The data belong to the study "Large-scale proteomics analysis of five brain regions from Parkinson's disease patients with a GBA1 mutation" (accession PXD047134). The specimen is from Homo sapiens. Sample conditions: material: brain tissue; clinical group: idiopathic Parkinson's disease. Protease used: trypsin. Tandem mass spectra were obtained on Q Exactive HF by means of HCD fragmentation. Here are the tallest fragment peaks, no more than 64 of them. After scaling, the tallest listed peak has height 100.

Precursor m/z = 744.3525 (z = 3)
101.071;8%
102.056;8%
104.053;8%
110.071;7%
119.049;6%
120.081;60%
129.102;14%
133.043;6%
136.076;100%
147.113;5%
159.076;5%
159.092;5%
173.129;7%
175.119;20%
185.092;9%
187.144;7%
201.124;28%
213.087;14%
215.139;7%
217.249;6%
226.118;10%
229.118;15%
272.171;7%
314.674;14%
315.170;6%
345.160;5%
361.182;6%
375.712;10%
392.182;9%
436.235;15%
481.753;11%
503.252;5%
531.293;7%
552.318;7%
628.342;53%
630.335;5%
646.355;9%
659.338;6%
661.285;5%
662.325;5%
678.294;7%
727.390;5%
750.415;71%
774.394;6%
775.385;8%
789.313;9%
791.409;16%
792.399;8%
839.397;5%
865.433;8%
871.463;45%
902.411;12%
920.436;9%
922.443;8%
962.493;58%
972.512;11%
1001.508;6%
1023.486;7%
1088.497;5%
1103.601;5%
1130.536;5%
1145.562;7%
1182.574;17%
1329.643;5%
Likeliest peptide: TSC[+57.0215]TGGPQLFGYPDPTYLTR
Certainty: 90%
Mass error: -0.4 ppm | Matched intensity: 52% | Bonds covered: 8 of 19 | Neutral mass: 2230.036 Da | Order taken from the database: T1-Q8, G11-Y12, P15-T16, Y17-T19
Annotated peaks:
- Q immonium, 101.071
- F immonium, 120.081
- C(cam) immonium, 133.043
- Y immonium, 136.076
- internal TG, 159.076
- y1+, 175.119
- internal PD-CO, 185.092
- internal LT-CO, 187.144
- internal PD, 213.087
- internal LT, 215.139
- internal PQ, 226.118
- y6++, 375.712
- y8++, 481.753
- y4+, 552.318
- y6+, 750.415
- b8+, 789.313
- y7+, 865.433
- b9+, 902.411
- y8+, 962.493
- b11-H2O+, 1088.497
- y10+, 1182.574
- y11+, 1329.643